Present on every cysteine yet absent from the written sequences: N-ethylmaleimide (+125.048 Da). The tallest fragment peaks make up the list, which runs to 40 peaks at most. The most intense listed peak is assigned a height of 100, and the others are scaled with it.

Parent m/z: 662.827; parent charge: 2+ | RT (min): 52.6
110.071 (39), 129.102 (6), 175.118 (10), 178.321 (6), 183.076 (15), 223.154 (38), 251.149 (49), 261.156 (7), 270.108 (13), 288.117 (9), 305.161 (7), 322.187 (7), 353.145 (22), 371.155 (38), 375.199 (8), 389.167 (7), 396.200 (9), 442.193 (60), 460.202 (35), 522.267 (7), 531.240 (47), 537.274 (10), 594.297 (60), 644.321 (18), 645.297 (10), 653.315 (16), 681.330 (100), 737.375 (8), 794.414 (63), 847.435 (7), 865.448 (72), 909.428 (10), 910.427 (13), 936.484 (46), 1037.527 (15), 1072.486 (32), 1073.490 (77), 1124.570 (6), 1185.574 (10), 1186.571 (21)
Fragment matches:
175.118 → y1
322.187 → y2
537.274 → y4
594.297 → y5
681.330 → y6
794.414 → y7
865.448 → y8
936.484 → y9
1037.527 → y10
1124.570 → y11
288.117 → b3
389.167 → b4
460.202 → b5
531.240 → b6
644.321 → b7
305.161 → y2-NH3
847.435 → y8-H2O
183.076 → b2-H2O
270.108 → b3-H2O
371.155 → b4-H2O
442.193 → b5-H2O
Likeliest peptide: (ac)-SASTAALSGTNFR [high, 99%]
Molecular formula: C55H89N17O21
Explained intensity: 62%
Backbone bonds with an ion: 10 of 12
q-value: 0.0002
Neutral mass: 1323.639 Da

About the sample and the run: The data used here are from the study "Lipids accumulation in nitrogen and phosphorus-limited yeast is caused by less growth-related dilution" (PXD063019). The study's record names Yarrowia lipolytica and Rhodotorula toruloides. The peptides come from proteins digested with trypsin. MS2 fragmentation method: HCD.